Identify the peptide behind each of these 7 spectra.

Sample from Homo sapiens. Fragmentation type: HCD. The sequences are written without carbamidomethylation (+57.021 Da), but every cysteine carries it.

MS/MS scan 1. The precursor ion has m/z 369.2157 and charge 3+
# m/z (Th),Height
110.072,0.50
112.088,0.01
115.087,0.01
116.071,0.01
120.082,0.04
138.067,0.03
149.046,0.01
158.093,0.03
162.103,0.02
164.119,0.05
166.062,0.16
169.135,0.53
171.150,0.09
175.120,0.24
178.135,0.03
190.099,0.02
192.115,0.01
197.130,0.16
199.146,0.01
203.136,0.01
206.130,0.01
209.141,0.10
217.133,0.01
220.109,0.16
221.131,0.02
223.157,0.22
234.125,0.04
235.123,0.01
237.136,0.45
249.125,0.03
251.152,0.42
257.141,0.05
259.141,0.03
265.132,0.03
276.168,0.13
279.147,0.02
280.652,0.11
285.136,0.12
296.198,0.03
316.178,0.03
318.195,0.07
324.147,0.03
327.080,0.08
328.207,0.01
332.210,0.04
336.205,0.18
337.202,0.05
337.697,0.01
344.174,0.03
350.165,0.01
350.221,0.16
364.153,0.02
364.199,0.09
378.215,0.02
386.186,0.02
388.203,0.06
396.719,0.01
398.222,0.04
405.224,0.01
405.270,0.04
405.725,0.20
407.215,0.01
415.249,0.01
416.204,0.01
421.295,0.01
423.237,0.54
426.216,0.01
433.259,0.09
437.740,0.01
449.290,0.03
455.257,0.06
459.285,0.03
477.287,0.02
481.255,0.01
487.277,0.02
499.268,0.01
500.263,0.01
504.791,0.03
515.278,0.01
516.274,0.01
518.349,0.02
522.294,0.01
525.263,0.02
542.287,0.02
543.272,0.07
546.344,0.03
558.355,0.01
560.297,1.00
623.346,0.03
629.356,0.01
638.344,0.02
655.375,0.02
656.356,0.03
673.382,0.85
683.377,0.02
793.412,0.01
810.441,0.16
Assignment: PVVHLHFTR (secure, 99%)
Peak labels:
- 110.07: Imm-H
- 112.09: Imm-R-NH3
- 120.08: Imm-F
- 158.09: y1-NH3
- 169.14: a2
- 171.15: VV-CO internal
- 175.12: y1
- 197.13: b2
- 199.15: VV internal
- 209.14: VH-CO internal
- 217.13: b4++
- 221.13: FT-CO internal
- 223.16: HL-CO internal
- 237.14: VH internal
- 249.13: FT internal
- 251.15: HL internal
- 257.14: HF-CO internal
- 259.14: y2-NH3
- 276.17: y2
- 280.65: y4++
- 285.14: HF internal
- 296.20: b3
- 336.21: VVH internal
- 350.22: VHL internal
- 386.19: HFT internal
- 396.72: y6-H2O++
- 398.22: LHF internal
- 405.22: y3-H2O
- 405.73: y6++
- 415.25: b4-H2O
- 423.24: y3
- 433.26: b4
- 449.29: VVHL internal
- 455.26: y7++
- 487.28: VHLH internal
- 499.27: LHFT internal
- 504.79: y8++
- 518.35: a5
- 542.29: y4-H2O
- 543.27: y4-NH3
- 546.34: b5
- 560.30: y4
- 655.38: y5-H2O
- 656.36: y5-NH3
- 673.38: y5
- 793.41: y6-NH3
- 810.44: y6

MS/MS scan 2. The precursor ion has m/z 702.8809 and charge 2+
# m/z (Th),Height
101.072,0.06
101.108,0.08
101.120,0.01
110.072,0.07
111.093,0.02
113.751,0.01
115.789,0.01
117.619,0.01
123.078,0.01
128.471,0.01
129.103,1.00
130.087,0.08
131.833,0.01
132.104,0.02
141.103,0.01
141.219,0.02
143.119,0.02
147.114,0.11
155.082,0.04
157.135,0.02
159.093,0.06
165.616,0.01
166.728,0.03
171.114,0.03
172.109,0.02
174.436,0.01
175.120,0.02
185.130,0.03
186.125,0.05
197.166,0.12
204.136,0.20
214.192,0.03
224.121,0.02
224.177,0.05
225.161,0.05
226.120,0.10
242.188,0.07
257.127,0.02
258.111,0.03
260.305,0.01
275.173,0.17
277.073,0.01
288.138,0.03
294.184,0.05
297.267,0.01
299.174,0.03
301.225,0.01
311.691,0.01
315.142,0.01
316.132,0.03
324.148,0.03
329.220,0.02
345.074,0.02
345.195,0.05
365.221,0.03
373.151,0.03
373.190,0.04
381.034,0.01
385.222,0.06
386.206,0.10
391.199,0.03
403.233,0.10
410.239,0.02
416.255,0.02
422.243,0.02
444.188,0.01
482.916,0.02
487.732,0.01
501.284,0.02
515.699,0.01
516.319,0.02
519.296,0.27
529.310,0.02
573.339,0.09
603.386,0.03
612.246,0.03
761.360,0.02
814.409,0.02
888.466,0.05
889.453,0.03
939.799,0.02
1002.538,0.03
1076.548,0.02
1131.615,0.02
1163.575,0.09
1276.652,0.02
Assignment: KLSSTWEGIQAGK (secure, 99%)
Peak labels:
- 101.07: Imm-Q
- 101.11: a1
- 129.10: y1-H2O
- 130.09: y1-NH3
- 147.11: y1
- 159.09: Imm-W
- 186.13: y2-H2O
- 204.14: y2
- 214.19: a2
- 224.18: b2-H2O
- 225.16: b2-NH3
- 242.19: b2
- 257.13: QAG internal
- 275.17: y3
- 299.17: GIQ internal
- 301.23: a3
- 329.22: b3
- 373.15: WEG internal
- 385.22: y4-H2O
- 386.21: y4-NH3
- 403.23: y4
- 416.26: b4
- 516.32: y5
- 573.34: y6
- 814.41: b7-H2O
- 888.47: y8
- 889.45: b8
- 1002.54: b9
- 1076.55: y10
- 1163.58: y11
- 1276.65: y12

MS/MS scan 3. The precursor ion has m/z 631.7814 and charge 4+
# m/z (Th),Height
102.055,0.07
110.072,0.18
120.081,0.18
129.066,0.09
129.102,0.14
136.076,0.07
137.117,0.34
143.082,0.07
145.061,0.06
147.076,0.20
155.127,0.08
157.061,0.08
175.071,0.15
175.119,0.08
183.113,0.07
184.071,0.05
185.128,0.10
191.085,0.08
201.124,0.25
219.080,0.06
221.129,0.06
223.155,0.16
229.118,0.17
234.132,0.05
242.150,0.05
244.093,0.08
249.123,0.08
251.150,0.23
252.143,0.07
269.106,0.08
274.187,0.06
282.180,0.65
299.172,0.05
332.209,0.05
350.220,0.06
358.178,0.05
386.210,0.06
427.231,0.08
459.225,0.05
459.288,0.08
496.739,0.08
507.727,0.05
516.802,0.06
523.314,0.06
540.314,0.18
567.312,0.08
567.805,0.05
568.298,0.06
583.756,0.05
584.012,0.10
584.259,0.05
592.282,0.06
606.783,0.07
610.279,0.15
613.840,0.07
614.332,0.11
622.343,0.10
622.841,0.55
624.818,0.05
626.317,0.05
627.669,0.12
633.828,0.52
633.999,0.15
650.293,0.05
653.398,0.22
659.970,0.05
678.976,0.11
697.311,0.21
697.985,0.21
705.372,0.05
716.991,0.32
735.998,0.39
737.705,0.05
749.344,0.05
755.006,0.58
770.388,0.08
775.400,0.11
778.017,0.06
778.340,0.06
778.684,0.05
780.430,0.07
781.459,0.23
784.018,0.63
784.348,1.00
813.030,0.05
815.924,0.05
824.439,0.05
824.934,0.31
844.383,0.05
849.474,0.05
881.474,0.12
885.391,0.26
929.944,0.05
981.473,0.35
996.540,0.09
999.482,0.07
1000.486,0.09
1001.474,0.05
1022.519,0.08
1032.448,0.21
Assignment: SSSGGGGGGGRFSSSSGYGGGSSRVCGR (probable, 90%)
Peak labels:
- 120.08: Imm-F
- 136.08: Imm-Y
- 147.08: a2
- 157.06: b2-H2O
- 175.07: b2
- 175.12: y1
- 244.09: b3-H2O
- 459.23: y9-H2O++
- 496.74: y10++
- 606.78: y12++
- 650.29: y13++
- 659.97: y20+++
- 678.98: y21+++
- 697.99: y22+++
- 716.99: y23+++
- 736.00: y24+++
- 755.01: y25+++
- 784.02: y26+++
- 784.35: y26+++ isotope
- 813.03: y27+++

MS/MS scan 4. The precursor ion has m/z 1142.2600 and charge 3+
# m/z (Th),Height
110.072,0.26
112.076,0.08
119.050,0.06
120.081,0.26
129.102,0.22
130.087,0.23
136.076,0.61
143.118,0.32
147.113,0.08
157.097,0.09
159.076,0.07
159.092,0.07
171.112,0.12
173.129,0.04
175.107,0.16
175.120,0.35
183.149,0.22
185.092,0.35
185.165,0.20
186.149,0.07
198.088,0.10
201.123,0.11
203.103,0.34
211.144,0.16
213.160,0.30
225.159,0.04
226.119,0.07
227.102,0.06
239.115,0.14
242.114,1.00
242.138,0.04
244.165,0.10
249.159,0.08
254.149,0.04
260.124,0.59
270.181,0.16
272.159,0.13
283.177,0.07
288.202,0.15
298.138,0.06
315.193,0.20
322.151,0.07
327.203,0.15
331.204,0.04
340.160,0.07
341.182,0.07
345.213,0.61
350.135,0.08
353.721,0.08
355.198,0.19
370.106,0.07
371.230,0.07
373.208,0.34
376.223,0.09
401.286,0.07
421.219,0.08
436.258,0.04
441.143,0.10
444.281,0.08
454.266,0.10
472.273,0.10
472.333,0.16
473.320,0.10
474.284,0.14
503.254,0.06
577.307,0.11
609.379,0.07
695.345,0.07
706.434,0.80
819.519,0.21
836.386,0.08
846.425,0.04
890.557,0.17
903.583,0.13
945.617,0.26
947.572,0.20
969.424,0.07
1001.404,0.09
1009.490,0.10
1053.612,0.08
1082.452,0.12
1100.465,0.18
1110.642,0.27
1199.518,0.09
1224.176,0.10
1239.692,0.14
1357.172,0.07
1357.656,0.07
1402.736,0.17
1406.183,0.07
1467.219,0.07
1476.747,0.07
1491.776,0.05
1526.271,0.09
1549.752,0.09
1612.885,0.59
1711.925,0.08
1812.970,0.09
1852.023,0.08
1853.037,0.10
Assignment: GRTTGIVM(ox)DSGDGVTHIVPIYEGYALPHAILR (probable, 90%)
Peak labels:
- 110.07: Imm-H
- 136.08: Imm-Y
- 175.12: y1
- 242.11: TTG-H2O internal
- 254.15: TGI-H2O internal
- 260.12: TTG internal
- 270.18: GIV internal
- 272.16: TGI internal
- 288.20: y2
- 345.21: y6-NH3++
- 350.14: YEG internal
- 353.72: y6++
- 371.23: TGIV internal
- 373.21: TTGI internal
- 401.29: y3
- 472.33: y4
- 609.38: y5
- 706.43: y6
- 819.52: y7
- 890.56: y8
- 1053.61: y9
- 1110.64: y10
- 1239.69: y11
- 1402.74: y12
- 1476.75: y27++
- 1612.89: y14
- 1711.93: y15

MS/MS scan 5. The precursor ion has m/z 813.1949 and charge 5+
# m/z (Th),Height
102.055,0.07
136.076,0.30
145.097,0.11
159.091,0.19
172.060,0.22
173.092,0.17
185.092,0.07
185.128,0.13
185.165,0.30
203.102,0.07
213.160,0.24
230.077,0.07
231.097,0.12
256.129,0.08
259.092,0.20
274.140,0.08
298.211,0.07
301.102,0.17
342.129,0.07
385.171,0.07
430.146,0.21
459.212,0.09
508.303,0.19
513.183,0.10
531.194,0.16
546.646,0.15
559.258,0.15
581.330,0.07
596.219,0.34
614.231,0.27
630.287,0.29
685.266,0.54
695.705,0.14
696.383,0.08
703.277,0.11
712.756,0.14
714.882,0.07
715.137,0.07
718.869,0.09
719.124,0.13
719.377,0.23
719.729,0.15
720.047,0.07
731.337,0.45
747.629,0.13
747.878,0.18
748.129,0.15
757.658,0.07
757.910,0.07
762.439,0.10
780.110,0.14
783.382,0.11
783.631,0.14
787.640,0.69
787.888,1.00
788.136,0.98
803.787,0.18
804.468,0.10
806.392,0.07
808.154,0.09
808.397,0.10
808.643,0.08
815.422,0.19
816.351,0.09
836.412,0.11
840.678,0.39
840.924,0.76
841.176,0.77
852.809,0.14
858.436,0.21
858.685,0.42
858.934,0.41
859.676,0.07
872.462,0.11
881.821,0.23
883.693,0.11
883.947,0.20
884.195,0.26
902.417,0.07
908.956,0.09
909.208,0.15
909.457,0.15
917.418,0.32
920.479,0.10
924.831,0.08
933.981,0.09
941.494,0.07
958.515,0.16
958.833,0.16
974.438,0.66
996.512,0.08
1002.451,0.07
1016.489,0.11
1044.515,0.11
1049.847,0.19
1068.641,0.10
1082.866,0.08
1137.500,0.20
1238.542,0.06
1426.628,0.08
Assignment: (ac)-EEETTALVCDNGSGLCKAGFAGDDAPRAVFPSIVGRPR (probable, 90%)
Peak labels:
- 102.06: Imm-E
- 172.06: b1
- 301.10: b2
- 430.15: b3
- 508.30: y14+++
- 513.18: b4-H2O
- 531.19: b4
- 546.65: y15+++
- 614.23: b5-H2O
- 685.27: b6-H2O
- 695.71: y20+++
- 703.28: b6
- 719.38: y21+++
- 815.42: y23+++
- 1049.85: y30+++
- 1082.87: y31+++

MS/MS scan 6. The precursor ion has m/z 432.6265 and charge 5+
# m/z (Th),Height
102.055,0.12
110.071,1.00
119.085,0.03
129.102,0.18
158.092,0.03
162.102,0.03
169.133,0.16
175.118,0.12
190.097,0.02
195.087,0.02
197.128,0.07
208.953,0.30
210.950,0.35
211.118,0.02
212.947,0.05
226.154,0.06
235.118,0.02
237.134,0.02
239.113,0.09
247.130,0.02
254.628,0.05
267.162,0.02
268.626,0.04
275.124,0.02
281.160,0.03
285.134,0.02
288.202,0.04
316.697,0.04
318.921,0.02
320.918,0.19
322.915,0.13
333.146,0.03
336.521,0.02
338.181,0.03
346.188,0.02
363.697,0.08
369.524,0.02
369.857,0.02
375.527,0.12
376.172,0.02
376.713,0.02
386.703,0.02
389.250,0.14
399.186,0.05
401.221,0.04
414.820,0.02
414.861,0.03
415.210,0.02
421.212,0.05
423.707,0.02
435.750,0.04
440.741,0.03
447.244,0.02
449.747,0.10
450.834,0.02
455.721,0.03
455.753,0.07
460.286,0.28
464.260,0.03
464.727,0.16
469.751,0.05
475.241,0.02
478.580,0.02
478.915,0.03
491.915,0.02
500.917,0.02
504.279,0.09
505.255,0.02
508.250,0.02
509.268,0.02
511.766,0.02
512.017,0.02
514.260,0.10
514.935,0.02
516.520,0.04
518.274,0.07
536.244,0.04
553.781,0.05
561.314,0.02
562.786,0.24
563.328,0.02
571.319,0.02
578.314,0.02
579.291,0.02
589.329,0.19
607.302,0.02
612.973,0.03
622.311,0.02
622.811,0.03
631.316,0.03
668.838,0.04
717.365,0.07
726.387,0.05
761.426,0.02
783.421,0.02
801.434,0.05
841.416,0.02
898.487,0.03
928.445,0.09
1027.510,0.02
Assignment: PPKTHVTHHPVSDHEATLR (secure, 99%)
Peak labels:
- 102.06: Imm-E
- 110.07: Imm-H
- 158.09: y1-NH3
- 169.13: PV-CO internal
- 175.12: y1
- 197.13: PV internal
- 211.12: TH-CO internal
- 226.15: PK internal
- 235.12: HP internal
- 237.13: HV internal
- 239.11: TH internal
- 247.13: HH-CO internal
- 275.12: HH internal
- 281.16: b5++
- 288.20: y2
- 338.18: THV internal
- 363.70: y6++
- 375.53: y10+++
- 376.17: THH internal
- 389.25: y3
- 399.19: PVSD internal
- 421.21: y7++
- 440.74: b8-H2O++
- 449.75: b8++
- 455.72: y8-H2O++
- 460.29: y4
- 464.26: PKTH internal
- 464.73: y8++
- 475.24: HVTH internal
- 478.58: b13+++
- 478.92: b13+++ isotope
- 505.26: y9-H2O++
- 509.27: b9-H2O++
- 514.26: y9++
- 518.27: b9++
- 536.24: PVSDH internal
- 553.78: y10-H2O++
- 561.31: b5
- 562.79: y10++
- 563.33: PKTHV internal
- 571.32: y5-H2O
- 579.29: y15+++
- 589.33: y5
- 612.97: y16+++
- 622.31: y11-H2O++
- 622.81: y11-H2O++ isotope
- 631.32: y11++
- 717.37: b13++
- 726.39: y6
- 761.43: b7
- 841.42: y7
- 898.49: b8
- 928.45: y8
- 1027.51: y9

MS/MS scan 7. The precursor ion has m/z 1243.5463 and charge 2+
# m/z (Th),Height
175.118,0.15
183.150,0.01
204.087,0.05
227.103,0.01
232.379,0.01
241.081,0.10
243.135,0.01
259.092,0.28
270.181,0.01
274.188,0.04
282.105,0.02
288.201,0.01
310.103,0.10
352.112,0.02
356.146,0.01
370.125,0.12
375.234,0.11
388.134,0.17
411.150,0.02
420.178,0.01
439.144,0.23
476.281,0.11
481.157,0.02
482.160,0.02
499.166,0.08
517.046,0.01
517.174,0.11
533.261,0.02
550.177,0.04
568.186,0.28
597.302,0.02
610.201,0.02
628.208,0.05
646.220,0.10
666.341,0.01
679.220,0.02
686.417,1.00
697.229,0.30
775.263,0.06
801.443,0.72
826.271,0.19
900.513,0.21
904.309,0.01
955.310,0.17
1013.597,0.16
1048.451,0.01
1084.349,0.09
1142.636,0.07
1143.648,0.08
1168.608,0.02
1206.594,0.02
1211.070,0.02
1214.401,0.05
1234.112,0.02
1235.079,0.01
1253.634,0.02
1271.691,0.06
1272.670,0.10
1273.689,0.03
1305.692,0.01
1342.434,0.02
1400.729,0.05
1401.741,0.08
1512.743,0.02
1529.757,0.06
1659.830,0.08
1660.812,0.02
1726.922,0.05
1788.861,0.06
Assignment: (ac)-GDPEEEEEEEEELVDPLTTVR (secure, 99%)
Peak labels:
- 175.12: y1
- 227.10: PE internal
- 241.08: EE-H2O internal
- 243.14: EL internal
- 259.09: EE internal
- 274.19: y2
- 356.15: PEE internal
- 370.13: EEE-H2O internal
- 375.23: y3
- 388.13: EEE internal
- 476.28: y4
- 517.17: EEEE internal
- 686.42: y6
- 801.44: y7
- 900.51: y8
- 1013.60: y9
- 1142.64: y10
- 1143.65: y10 isotope
- 1271.69: y11
- 1400.73: y12
- 1401.74: y12 isotope
- 1512.74: y13-NH3
- 1529.76: y13